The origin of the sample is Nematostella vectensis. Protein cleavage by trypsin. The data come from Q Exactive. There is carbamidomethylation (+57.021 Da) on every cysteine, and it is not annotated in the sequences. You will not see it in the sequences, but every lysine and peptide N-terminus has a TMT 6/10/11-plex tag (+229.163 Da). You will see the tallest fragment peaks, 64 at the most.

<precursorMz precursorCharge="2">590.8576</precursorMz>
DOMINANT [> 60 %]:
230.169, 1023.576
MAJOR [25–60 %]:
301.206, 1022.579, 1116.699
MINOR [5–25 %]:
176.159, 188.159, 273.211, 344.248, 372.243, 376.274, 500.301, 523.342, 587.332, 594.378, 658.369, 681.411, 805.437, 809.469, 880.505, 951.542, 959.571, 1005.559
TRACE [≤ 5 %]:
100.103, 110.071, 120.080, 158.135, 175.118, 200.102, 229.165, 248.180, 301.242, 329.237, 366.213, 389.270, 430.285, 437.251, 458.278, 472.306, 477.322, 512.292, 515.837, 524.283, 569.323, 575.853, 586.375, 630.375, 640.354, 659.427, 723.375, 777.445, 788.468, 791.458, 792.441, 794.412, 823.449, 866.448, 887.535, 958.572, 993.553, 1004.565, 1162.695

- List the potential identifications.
  AAQSAFK (0.99)

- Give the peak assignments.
  whole tag 230.169, b1 301.206, y1 376.274, y6 880.505, y4 681.411, b2 372.243, b3 500.301, b5 658.369, y2 523.342, a1 273.211, b4 587.332, y3 594.378, b6 805.437, y5 809.469, a2 344.248, y5-NH3 792.441, a3 472.306, a5 630.375, a6 777.445, b5-H2O 640.354, y5-H2O 791.458, F immonium 120.080, b4-H2O 569.323, internal AQ 200.102

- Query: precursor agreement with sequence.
  The calculated m/z comes out at 590.8582, for an error of -0.9 ppm.

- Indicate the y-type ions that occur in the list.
  y1, y2, y3, y4, y5 and y6.